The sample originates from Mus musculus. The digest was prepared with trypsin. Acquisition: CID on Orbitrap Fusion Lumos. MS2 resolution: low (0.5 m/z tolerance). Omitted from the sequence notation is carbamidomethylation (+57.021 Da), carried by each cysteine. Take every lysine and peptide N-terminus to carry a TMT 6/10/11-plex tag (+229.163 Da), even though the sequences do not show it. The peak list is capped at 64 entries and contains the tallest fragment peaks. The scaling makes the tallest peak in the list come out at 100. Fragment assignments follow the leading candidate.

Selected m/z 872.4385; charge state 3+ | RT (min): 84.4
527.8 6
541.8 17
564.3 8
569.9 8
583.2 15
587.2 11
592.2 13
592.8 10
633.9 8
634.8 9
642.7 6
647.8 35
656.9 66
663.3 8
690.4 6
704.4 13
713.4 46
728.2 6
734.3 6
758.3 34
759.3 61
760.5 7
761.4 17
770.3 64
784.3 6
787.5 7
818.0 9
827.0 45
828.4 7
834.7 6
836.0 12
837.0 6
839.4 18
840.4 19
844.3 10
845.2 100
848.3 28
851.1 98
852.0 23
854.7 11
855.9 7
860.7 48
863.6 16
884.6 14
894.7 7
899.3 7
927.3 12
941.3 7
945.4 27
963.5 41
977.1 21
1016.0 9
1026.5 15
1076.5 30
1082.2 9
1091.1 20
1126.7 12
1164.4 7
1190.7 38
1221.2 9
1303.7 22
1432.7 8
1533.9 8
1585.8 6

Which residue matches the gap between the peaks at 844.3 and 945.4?
The gap amounts to 101.1; the matching residue is threonine (T) at residue mass 101.0.

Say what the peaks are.
541.8 is b8++, 564.3 is y4, 587.2 is b3, 647.8 is b10-H2O++, 656.9 is b10++, 663.3 is y5, 704.4 is b11-H2O++, 713.4 is b11++, 734.3 is y6, 761.4 is b12-H2O++, 770.3 is b12++, 787.5 is b5, 818.0 is b13-H2O++, 827.0 is b13++, 836.0 is y14++, 844.3 is b6, 848.3 is y7, 884.6 is b14++, 941.3 is b15++, 945.4 is b7, 963.5 is y8, 977.1 is b16++, 1026.5 is b17++, 1076.5 is y9, 1082.2 is b18-H2O++, 1091.1 is b18++, 1164.4 is b19++, 1190.7 is y10, 1221.2 is b20++, 1303.7 is y11, 1432.7 is y12

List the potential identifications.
{"PMEISGTHTEINLDNAVEM(+15.99)IR": "99%"}

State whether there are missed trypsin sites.
None.

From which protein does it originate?
NAD(P) transhydrogenase, mitochondrial (Nnt, Q61941), residues 902 to 922.

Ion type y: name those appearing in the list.
y4, y5, y6, y7, y8, y9, y10, y11, y12 and y14.

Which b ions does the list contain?
b3, b5, b6, b7, b8, b10, b11, b12, b13, b14, b15, b16, b17, b18, b19 and b20.